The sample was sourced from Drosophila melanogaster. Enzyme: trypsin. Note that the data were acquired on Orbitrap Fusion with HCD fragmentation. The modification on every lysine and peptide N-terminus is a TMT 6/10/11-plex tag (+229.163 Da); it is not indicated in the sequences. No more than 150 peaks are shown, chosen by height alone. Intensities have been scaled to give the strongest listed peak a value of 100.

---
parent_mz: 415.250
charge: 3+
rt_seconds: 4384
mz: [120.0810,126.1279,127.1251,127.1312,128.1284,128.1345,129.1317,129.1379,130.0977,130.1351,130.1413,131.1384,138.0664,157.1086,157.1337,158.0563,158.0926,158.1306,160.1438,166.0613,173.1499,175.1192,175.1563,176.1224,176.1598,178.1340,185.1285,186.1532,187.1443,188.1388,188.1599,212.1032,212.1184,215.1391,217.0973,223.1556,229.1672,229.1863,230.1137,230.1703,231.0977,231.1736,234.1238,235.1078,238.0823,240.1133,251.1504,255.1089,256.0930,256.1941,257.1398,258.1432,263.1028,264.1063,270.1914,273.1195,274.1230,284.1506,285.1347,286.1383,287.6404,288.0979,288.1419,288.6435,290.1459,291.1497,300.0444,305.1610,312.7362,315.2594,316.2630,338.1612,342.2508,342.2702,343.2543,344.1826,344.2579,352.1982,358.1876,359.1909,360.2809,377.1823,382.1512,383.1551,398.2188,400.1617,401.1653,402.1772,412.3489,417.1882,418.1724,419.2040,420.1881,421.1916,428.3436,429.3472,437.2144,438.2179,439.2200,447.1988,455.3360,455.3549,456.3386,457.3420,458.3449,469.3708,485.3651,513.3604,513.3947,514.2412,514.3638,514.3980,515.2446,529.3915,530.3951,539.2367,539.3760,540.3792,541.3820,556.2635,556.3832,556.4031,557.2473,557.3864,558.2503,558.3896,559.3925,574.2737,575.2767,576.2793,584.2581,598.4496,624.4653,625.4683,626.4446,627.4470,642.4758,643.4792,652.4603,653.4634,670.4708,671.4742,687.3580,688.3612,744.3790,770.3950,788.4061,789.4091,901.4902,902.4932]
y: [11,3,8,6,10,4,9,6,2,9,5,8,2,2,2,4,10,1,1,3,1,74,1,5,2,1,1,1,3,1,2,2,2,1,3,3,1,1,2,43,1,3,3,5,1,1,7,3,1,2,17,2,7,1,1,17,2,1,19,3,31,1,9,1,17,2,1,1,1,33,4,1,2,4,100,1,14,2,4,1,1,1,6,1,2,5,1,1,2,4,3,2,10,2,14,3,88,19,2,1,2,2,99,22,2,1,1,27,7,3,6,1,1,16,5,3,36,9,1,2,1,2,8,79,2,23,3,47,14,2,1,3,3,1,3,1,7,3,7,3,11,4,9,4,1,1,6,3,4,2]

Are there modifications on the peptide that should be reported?
No, none.

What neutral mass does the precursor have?
1242.728 Da, which is the difference m/z − 1.00728 multiplied by 3.

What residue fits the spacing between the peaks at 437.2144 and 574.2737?
gap=137.0593; residue=histidine (H); residue mass=137.0589

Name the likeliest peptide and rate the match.
LLTLHFDR
Confidence: confident, 99%
Alternative assignments: none close

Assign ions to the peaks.
* 120.0810 = imm F
* 126.1279 = reporter
* 127.1251 = reporter
* 127.1312 = reporter
* 128.1284 = reporter
* 128.1345 = reporter
* 129.1317 = reporter
* 129.1379 = reporter
* 130.1351 = reporter
* 130.1413 = reporter
* 131.1384 = reporter
* 157.1086 = y(1)-H2O
* 158.0926 = y(1)-NH3
* 175.1192 = y(1)
* 176.1224 = y(1) M+1
* 187.1443 = int LT-CO
* 215.1391 = int LT
* 223.1556 = int LH-CO
* 230.1703 = intact tag
* 231.1736 = intact tag M+1
* 235.1078 = int FD-CO
* 251.1504 = int LH
* 257.1398 = int HF-CO
* 258.1432 = int HF-CO M+1
* 263.1028 = int FD
* 264.1063 = int FD M+1
* 273.1195 = y(2)-NH3
* 274.1230 = y(2)-NH3 M+1
* 285.1347 = int HF
* 286.1383 = int HF M+1
* 287.6404 = y(4)^2+
* 288.1419 = y(4)^2+ M+1
* 288.6435 = y(4)^2+ M+2
* 290.1459 = y(2)
* 291.1497 = y(2) M+1
* 315.2594 = a(1)
* 316.2630 = a(1) M+1
* 343.2543 = b(1)
* 344.1826 = y(5)^2+
* 344.2579 = b(1) M+1
* 352.1982 = int TLH
* 398.2188 = int LHF
* 400.1617 = int HFD
* 401.1653 = int HFD M+1
* 419.2040 = y(3)-H2O
* 420.1881 = y(3)-NH3
* 421.1916 = y(3)-NH3 M+1
* 428.3436 = a(2)
* 429.3472 = a(2) M+1
* 437.2144 = y(3)
* 438.2179 = y(3) M+1
* 439.2200 = y(3) M+2
* 456.3386 = b(2)
* 457.3420 = b(2) M+1
* 458.3449 = b(2) M+2
* 529.3915 = a(3)
* 530.3951 = a(3) M+1
* 539.3760 = b(3)-H2O
* 540.3792 = b(3)-H2O M+1
* 541.3820 = b(3)-H2O M+2
* 556.2635 = y(4)-H2O
* 557.2473 = y(4)-NH3
* 557.3864 = b(3)
* 558.2503 = y(4)-NH3 M+1
* 558.3896 = b(3) M+1
* 559.3925 = b(3) M+2
* 574.2737 = y(4)
* 575.2767 = y(4) M+1
* 576.2793 = y(4) M+2
* 642.4758 = a(4)
* 643.4792 = a(4) M+1
* 652.4603 = b(4)-H2O
* 653.4634 = b(4)-H2O M+1
* 670.4708 = b(4)
* 671.4742 = b(4) M+1
* 687.3580 = y(5)
* 688.3612 = y(5) M+1
* 770.3950 = y(6)-H2O
* 788.4061 = y(6)
* 789.4091 = y(6) M+1
* 901.4902 = y(7)
* 902.4932 = y(7) M+1

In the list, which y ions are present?
y1, y2, y3, y4, y5, y6 and y7.